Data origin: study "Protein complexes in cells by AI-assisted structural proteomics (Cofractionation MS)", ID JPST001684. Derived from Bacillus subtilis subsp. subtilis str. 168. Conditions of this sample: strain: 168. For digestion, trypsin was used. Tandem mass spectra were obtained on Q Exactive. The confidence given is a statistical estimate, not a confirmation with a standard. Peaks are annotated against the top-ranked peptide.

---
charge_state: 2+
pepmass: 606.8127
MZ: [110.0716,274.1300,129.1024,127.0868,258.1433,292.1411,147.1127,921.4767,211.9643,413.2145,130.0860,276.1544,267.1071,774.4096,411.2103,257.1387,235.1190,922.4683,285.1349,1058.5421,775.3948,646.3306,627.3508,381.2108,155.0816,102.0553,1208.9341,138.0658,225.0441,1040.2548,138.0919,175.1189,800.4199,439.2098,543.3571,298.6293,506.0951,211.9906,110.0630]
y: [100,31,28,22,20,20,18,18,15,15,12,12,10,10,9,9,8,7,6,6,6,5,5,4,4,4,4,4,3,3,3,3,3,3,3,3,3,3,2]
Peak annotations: 147.1127: y1 | 276.1544: y2 | 413.2145: y3 | 627.3508: y5 | 774.4096: y6 | 921.4767: y7 | 1058.5421: y8 | 155.0816: b2 | 292.1411: b3 | 439.2098: b4 | 800.4199: b7 | 129.1024: y1-H2O | 130.0860: y1-NH3 | 258.1433: y2-H2O | 274.1300: b3-H2O | 127.0868: a2 | 235.1190: internal PH | 257.1387: internal HF-CO | 267.1071: internal HE | 285.1349: internal HF | 102.0553: imm(E) | 110.0716: imm(H)
ID: GPHFFTLHEK
Assignment confidence: 0.99
Modifications: none | Formula: C58H81N15O14 | Calculated monoisotopic mass: 1211.6087 Da | Mass error: +1.7 ppm | Share of listed intensity explained: 82% | Backbone bonds with an ion: 7 of 9 | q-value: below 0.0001 | Protein match: Metalloregulation DNA-binding stress protein (mrgA, P37960) | Position in protein: 40-49 | Organism: Bacillus subtilis | Precursor neutral mass: 1211.611 Da